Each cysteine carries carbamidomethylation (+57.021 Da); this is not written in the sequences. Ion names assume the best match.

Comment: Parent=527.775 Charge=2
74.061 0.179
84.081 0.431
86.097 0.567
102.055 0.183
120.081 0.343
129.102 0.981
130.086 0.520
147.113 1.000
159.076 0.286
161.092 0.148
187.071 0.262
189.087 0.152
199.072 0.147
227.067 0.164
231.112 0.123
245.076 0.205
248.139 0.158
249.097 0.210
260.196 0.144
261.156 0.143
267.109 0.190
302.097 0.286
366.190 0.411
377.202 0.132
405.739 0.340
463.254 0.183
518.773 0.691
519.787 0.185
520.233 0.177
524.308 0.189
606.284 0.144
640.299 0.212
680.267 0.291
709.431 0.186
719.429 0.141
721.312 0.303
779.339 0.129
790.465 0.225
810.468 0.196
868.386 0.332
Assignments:
y1 +K 147.113
y2 +I 260.196
y4 +YT 524.308
y7 +TGK 810.468
y7++ 405.739
y8++ +D 463.254
b2 +ED 245.076
y1-H2O 129.102
y1-NH3 130.086
b2-H2O 227.067
a1 102.055
precursor-H2O++ 518.773
int(TG) 159.076
Imm-T 74.061
Imm-K-NH3 84.081
Imm-L/I 86.097
Putative peptide: EDTGKYTIK (confidence 99%)
Intensity explained: 55%
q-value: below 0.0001
Precursor neutral mass: 1053.535 Da
Residues the ladder does not order: T3-K5, Y6-T7

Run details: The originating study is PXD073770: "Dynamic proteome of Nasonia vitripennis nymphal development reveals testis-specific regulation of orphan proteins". Sample origin: Nasonia vitripennis. Digestion protease: trypsin. Which instrument? Q Exactive HF.